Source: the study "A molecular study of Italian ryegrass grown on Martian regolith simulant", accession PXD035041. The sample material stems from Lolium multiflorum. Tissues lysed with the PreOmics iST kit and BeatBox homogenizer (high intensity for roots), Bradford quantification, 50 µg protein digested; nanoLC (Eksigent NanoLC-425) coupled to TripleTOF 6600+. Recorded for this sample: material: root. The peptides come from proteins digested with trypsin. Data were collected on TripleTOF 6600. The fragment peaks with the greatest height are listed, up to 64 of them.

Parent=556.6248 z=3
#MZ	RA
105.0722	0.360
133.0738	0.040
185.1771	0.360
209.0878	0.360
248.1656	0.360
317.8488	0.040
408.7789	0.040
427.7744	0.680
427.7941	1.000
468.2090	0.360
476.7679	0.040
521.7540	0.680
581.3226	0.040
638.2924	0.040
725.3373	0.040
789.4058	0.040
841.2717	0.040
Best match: ATNTLTLIDSGIGM[Dioxidation]TK - long shot, 35%
Observed mass: 1666.853 Da
Marked peaks:
* 248.1656 = y2
* 468.2090 = y4
* 638.2924 = y6
* 725.3373 = y7